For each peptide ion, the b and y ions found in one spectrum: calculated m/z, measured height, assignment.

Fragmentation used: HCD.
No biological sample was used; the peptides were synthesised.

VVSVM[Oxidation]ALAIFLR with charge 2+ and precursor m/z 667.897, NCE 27
175.119: 0.120 "y1"
199.144: 0.420 "b2"
286.176: 0.280 "b3"
288.203: 0.040 "y2"
435.271: 0.340 "y3"
475.778: 0.490 "y8++"
525.312: 0.200 "y9++"
532.280: 0.160 "b5"
548.355: 0.250 "y4"
568.828: 0.180 "y10++"
618.363: 0.080 "y11++"
619.393: 0.660 "y5"
716.401: 0.060 "b7"
732.477: 0.440 "y6"
803.514: 0.740 "y7"
900.522: 0.050 "b9"
950.549: 1.000 "y8"
1049.618: 0.200 "y9"
1136.650: 0.930 "y10"

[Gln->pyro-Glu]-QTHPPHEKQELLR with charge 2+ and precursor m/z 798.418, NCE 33
175.119: 0.090 "y1"
288.203: 0.020 "y2"
350.146: 0.370 "b3"
401.287: 0.050 "y3"
447.199: 0.040 "b4"
526.796: 0.240 "y8++"
530.330: 0.020 "y4"
575.322: 0.240 "y9++"
623.849: 1.000 "y10++"
658.388: 0.050 "y5"
681.310: 0.020 "b6"
692.378: 0.030 "y11++"
786.483: 0.110 "y6"
810.353: 0.020 "b7"
915.526: 0.110 "y7"
938.448: 0.010 "b8"
1052.585: 0.090 "y8"
1149.637: 0.240 "y9"
1195.549: 0.010 "b10"
1246.690: 0.240 "y10"
1421.717: 0.020 "b12"

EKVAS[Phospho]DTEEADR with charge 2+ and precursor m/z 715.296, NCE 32
175.119: 0.710 "y1"
258.145: 0.440 "b2"
290.146: 0.170 "y2"
357.213: 1.000 "b3"
361.183: 0.230 "y3"
428.250: 0.300 "b4"
490.226: 0.340 "y4"
619.268: 0.260 "y5"
650.774: 0.210 "y11++"
720.316: 0.840 "y6"
835.343: 0.510 "y7"
1002.341: 0.250 "y8"
1073.378: 0.250 "y9"
1172.447: 0.280 "y10"

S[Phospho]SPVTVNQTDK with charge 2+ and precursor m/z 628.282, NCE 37
147.113: 0.140 "y1"
255.038: 0.050 "b2"
262.140: 0.120 "y2"
363.187: 0.210 "y3"
491.246: 0.090 "y4"
501.267: 0.030 "y9++"
605.289: 0.390 "y5"
704.357: 0.270 "y6"
805.405: 1.000 "y7"
904.473: 0.380 "y8"
1001.526: 0.060 "y9"

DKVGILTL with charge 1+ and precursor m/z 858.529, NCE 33
132.102: 0.020 "y1"
233.150: 0.250 "y2"
244.129: 0.520 "b2"
343.198: 0.540 "b3"
346.234: 0.110 "y3"
400.219: 0.470 "b4"
513.303: 1.000 "b5"
516.339: 0.020 "y5"
615.408: 0.050 "y6"
626.387: 0.570 "b6"
727.435: 0.280 "b7"
743.503: 0.080 "y7"

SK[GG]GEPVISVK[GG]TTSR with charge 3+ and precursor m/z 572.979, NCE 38
175.119: 0.110 "y1"
258.624: 0.010 "b4++"
262.151: 0.090 "y2"
307.151: 0.070 "b5++"
330.177: 0.120 "b2"
353.696: 0.090 "y5++"
363.199: 0.170 "y3"
387.199: 0.040 "b3"
403.230: 0.070 "y6++"
446.746: 0.030 "y7++"
464.246: 0.700 "y4"
503.288: 0.020 "y8++"
516.241: 0.310 "b4"
601.349: 0.030 "y10++"
613.294: 0.170 "b5"
627.346: 0.010 "b10++"
706.384: 0.760 "y5"
712.362: 0.540 "b6"
805.453: 0.290 "y6"
825.446: 0.060 "b7"
892.485: 1.000 "y7"
912.479: 0.030 "b8"
1005.569: 0.320 "y8"
1104.637: 0.040 "y9"
1201.690: 0.040 "y10"

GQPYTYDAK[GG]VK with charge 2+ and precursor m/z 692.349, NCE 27
147.113: 0.020 "y1"
186.087: 0.180 "b2"
246.181: 0.010 "y2"
283.140: 0.010 "b3"
488.319: 0.020 "y3"
547.251: 0.010 "b5"
551.282: 0.010 "y8++"
559.356: 0.060 "y4"
599.809: 1.000 "y9++"
674.383: 0.060 "y5"
837.446: 0.130 "y6"
938.494: 0.300 "y7"
1101.557: 0.100 "y8"
1198.610: 0.390 "y9"

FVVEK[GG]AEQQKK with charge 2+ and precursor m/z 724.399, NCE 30
147.113: 0.120 "y1"
247.144: 0.610 "b2"
275.208: 0.130 "y2"
346.213: 0.120 "b3"
403.266: 0.080 "y3"
475.255: 0.070 "b4"
487.275: 0.130 "y7++"
531.325: 0.100 "y4"
551.796: 0.200 "y8++"
601.330: 1.000 "y9++"
650.865: 0.160 "y10++"
660.367: 0.160 "y5"
717.393: 0.080 "b5"
731.405: 0.390 "y6"
788.430: 0.060 "b6"
917.473: 0.050 "b7"
973.543: 0.310 "y7"
1045.531: 0.040 "b8"
1102.585: 0.420 "y8"
1173.590: 0.060 "b9"
1201.654: 0.470 "y9"
1301.685: 0.030 "b10"

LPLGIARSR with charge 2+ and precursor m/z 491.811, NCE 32
175.119: 0.080 "y1"
211.144: 0.150 "b2"
262.151: 0.020 "y2"
324.228: 0.020 "b3"
330.201: 0.030 "y6++"
381.250: 0.040 "b4"
386.743: 0.060 "y7++"
418.252: 0.010 "y3"
435.269: 1.000 "y8++"
489.289: 0.050 "y4"
602.373: 0.020 "y5"
659.395: 0.110 "y6"
721.472: 0.020 "b7"
772.479: 0.110 "y7"
808.504: 0.030 "b8"
869.532: 0.030 "y8"

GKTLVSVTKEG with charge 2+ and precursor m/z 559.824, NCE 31
186.124: 1.000 "b2"
205.082: 0.030 "y2"
287.171: 0.270 "b3"
333.177: 0.330 "y3"
400.255: 0.230 "b4"
434.225: 0.430 "y4"
499.324: 0.230 "b5"
522.308: 0.090 "b10++"
533.293: 0.180 "y5"
586.356: 0.060 "b6"
620.325: 0.730 "y6"
685.424: 0.070 "b7"
719.393: 0.540 "y7"
786.472: 0.100 "b8"
832.477: 0.290 "y8"
914.567: 0.050 "b9"
933.525: 0.620 "y9"

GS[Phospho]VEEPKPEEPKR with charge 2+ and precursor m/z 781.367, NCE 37
175.119: 0.180 "y1"
378.206: 0.070 "y6++"
400.267: 0.230 "y3"
442.253: 0.040 "y7++"
490.780: 0.130 "y8++"
529.309: 0.150 "y4"
555.301: 0.020 "y9++"
619.822: 0.040 "y10++"
658.352: 0.030 "y5"
669.357: 0.020 "y11++"
755.405: 0.930 "y6"
883.500: 0.110 "y7"
980.552: 1.000 "y8"
1109.595: 0.110 "y9"
1238.638: 0.080 "y10"

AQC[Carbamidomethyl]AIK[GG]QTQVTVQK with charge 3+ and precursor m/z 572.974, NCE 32
147.113: 0.520 "y1"
200.103: 1.000 "b2"
275.171: 0.420 "y2"
360.134: 0.340 "b3"
374.240: 0.280 "y3"
431.171: 0.250 "b4"
475.287: 0.780 "y4"
544.255: 0.160 "b5"
574.356: 0.590 "y5"
587.333: 0.350 "y9++"
643.875: 0.230 "y10++"
702.414: 0.500 "y6"
759.409: 0.570 "y12++"
786.393: 0.120 "b6"
803.462: 0.720 "y7"
931.521: 0.390 "y8"
1173.659: 0.220 "y9"

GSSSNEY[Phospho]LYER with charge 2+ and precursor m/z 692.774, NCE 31
145.061: 0.120 "b2"
175.119: 0.350 "y1"
232.093: 0.010 "b3"
304.162: 0.310 "y2"
433.168: 0.010 "b5"
467.225: 0.640 "y3"
476.694: 0.050 "y6++"
533.716: 0.110 "y7++"
562.210: 0.040 "b6"
577.232: 0.050 "y8++"
580.309: 0.580 "y4"
620.748: 0.050 "y9++"
823.339: 1.000 "y5"
952.381: 0.700 "y6"
1066.424: 0.600 "y7"
1153.456: 0.380 "y8"
1240.488: 0.100 "y9"